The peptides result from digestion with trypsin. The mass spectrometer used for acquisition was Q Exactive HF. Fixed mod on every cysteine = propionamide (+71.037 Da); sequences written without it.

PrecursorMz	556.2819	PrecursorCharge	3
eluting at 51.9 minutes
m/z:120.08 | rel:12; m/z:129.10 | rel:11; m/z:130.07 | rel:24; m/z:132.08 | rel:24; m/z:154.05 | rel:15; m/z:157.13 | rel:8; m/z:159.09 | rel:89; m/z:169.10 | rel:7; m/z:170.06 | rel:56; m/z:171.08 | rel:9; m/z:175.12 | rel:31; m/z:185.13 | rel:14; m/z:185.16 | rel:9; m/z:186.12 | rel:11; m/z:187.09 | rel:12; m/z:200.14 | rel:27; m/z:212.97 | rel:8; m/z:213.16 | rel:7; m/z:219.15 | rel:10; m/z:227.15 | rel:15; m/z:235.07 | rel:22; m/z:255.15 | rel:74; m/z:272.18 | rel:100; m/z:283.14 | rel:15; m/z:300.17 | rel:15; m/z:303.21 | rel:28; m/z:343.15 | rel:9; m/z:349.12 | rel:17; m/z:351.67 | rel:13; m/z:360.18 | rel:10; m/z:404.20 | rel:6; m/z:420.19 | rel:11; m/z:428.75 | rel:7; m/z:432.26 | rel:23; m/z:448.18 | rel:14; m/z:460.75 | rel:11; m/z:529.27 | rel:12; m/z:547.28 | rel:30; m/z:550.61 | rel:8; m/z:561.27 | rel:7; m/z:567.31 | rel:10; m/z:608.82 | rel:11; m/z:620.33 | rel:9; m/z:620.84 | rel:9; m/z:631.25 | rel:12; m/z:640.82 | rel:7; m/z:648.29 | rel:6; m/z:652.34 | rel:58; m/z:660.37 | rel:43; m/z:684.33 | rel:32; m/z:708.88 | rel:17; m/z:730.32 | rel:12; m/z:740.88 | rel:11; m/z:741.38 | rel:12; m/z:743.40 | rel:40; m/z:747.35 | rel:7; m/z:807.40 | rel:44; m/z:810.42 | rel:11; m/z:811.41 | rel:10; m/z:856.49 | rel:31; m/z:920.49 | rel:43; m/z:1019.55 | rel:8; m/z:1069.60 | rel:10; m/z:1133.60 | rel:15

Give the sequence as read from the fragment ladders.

From precursor m/z 556.2819 and charge 3+, the neutral mass comes to 1665.824 Da.

y ladder, read from the C-terminal end, beginning with water plus a proton (19.018):
y1 175.12: +156.10 = R
y2 303.21: +128.09 = K
y3 432.26: +129.05 = E
y4 547.28: +115.02 = D
y5 660.37: +113.09 = L/I
y6 807.40: +147.03 = M(+15.99)
y7 920.49: +113.09 = L/I
y8 1019.55: +99.06 = V
y9 1133.60: +114.05 = N
From the last y ion to the whole peptide (MH+): 533.23 = a gap of unknown composition

b ladder from the N-terminus, baseline proton = 1.007:
b2 300.17: +299.16 = possibly L/I + W
b? 747.35: +447.18 = a gap of unknown composition

From b 300.17, y 1133.60 and the neutral mass: 234.07 = possibly M(+15.99) + S

Reading, N- to C-terminus: [gap 299.16][gap 234.07]NVLM[Oxidation]LDEKR (unresolved stretches are given as masses). L = Leu or Ile.

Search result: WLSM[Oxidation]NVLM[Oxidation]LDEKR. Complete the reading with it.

WL weighs 299.163, for the gap of 299.16.
SM[Oxidation] weighs 234.067, for the gap of 234.07.
The whole peptide comes to 1665.822 Da, against 1665.824 measured.

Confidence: high
Peak labels:
ion	m/z
a2	272.18
W immonium	159.09
y11-CH4SO(2+)	652.34
y6	807.40
y7	920.49
y5	660.37
y6-CH4SO	743.40
y11(2+)	684.33
y1	175.12
y7-CH4SO	856.49
y4	547.28
y2	303.21
y3	432.26
int SM[Oxidation]	235.07
int SM[Oxidation]N	349.12
y12-CH4SO(2+)	708.88
y9	1133.60
b2	300.17
int SM[Oxidation]NV	448.18
b6-NH3	730.32
y4-H2O	529.27
y12(2+) iso1	741.38
b5-NH3	631.25
y12(2+)	740.88
y7(2+)	460.75
y10-CH4SO(2+)	608.82
y9(2+)	567.31
y9-CH4SO	1069.60
int VL-CO	185.16
parent-NH3(3+)	550.61
y8	1019.55
y10(2+)	640.82
b6	747.35
int VL	213.16
y7-CH4SO(2+)	428.75
y6(2+)	404.20